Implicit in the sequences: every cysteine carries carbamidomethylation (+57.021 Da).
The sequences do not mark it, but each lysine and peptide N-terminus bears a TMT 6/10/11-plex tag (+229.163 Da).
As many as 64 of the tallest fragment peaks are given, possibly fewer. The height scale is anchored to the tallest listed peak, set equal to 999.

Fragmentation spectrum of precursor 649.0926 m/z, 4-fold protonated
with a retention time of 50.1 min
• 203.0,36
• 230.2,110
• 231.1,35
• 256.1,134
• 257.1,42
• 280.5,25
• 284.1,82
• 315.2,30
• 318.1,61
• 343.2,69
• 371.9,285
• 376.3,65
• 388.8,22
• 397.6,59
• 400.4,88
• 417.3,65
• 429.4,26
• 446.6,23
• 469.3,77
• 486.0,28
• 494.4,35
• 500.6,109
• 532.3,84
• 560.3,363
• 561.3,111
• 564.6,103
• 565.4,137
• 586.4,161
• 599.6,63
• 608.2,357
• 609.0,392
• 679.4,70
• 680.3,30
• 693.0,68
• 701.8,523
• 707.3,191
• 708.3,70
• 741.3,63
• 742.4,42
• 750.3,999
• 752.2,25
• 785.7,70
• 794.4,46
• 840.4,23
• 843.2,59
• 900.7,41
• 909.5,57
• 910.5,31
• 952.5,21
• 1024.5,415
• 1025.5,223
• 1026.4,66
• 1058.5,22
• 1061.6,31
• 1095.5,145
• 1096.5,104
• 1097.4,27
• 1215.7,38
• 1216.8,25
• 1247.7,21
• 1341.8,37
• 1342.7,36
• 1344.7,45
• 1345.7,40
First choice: LGCFSDDAPWSGTLDRPLK
Estimated probability: 99%
Next best: nothing close
Mods: only the fixed ones
Precursor error: +0.0 ppm
Matched intensity: 68%
Cleavages seen: 15 of 18
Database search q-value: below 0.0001
Measured neutral mass: 2592.341 Da
Order not shown by the fragments: S11-T13, P17-L18
Peak labels:
• 203.0,36 = ?
• 230.2,110 = ?
• 231.1,35 = ?
• 256.1,134 = ?
• 257.1,42 = ?
• 280.5,25 = ?
• 284.1,82 = ?
• 315.2,30 = a1
• 318.1,61 = ?
• 343.2,69 = b1
• 371.9,285 = y4^2
• 376.3,65 = y1
• 388.8,22 = ?
• 397.6,59 = ?
• 400.4,88 = b2
• 417.3,65 = ?
• 429.4,26 = y5^2
• 446.6,23 = ?
• 469.3,77 = ?
• 486.0,28 = y6^2
• 494.4,35 = ?
• 500.6,109 = y11^3
• 532.3,84 = a3
• 560.3,363 = b3
• 561.3,111 = b3 iso1
• 564.6,103 = ?
• 565.4,137 = ?
• 586.4,161 = y3
• 599.6,63 = ?
• 608.2,357 = y9^2
• 609.0,392 = ?
• 679.4,70 = ?
• 680.3,30 = ?
• 693.0,68 = ?
• 701.8,523 = y10^2
• 707.3,191 = b4
• 708.3,70 = b4 iso1
• 741.3,63 = ?
• 742.4,42 = ?
• 750.3,999 = y11^2
• 752.2,25 = ?
• 785.7,70 = ?
• 794.4,46 = b5
• 840.4,23 = ?
• 843.2,59 = y13^2
• 900.7,41 = y14^2
• 909.5,57 = b6
• 910.5,31 = b6 iso1
• 952.5,21 = ?
• 1024.5,415 = b7
• 1025.5,223 = b7 iso1
• 1026.4,66 = ?
• 1058.5,22 = ?
• 1061.6,31 = ?
• 1095.5,145 = b8
• 1096.5,104 = b8 iso1
• 1097.4,27 = ?
• 1215.7,38 = y9
• 1216.8,25 = y9 iso1
• 1247.7,21 = ?
• 1341.8,37 = ?
• 1342.7,36 = ?
• 1344.7,45 = ?
• 1345.7,40 = ?

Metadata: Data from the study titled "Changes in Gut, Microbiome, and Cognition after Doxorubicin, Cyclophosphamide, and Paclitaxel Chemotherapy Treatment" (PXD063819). The sample was prepared from Mus musculus. The digesting enzyme was trypsin. Spectra from Orbitrap Eclipse. Fragment tolerance: 0.5 m/z.